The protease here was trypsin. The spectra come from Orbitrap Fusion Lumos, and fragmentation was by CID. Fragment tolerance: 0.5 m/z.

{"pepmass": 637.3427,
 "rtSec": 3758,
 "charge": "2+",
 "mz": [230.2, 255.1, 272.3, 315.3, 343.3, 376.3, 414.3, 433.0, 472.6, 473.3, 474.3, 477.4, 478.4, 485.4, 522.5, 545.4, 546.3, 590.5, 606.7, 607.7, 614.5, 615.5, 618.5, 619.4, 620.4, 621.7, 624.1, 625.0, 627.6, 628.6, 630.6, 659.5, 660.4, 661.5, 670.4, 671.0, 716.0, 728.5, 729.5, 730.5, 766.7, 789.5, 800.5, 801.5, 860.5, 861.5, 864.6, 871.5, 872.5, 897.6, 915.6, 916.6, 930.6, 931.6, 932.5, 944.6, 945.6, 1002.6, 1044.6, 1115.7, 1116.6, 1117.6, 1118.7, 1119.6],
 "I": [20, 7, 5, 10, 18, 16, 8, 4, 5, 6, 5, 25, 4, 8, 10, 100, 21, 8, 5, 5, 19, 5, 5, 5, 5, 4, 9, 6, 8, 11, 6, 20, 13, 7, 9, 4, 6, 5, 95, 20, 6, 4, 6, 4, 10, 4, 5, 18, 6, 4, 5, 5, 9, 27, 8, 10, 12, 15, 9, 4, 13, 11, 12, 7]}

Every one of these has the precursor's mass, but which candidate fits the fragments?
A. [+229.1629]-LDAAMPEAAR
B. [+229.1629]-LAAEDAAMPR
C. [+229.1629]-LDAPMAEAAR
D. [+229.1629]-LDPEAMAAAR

Selected: B, [+229.1629]-LAAEDAAMPR. Count the b and y ions that match: 3 for A, 15 for B, 2 for C and 3 for D.

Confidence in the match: 99%
Peak identities:
272.3: y2
474.3: y4
545.4: y5
660.4: y6
789.5: y7
860.5: y8
931.6: y9
343.3: b1
414.3: b2
485.4: b3
614.5: b4
729.5: b5
800.5: b6
871.5: b7
1002.6: b8
255.1: y2-NH3
315.3: a1
628.6: p-H2O++
546.3: y5 M+1
615.5: b4 M+1
661.5: y6 M+1
730.5: b5 M+1
801.5: b6 M+1
861.5: y8 M+1
872.5: b7 M+1
932.5: y9 M+1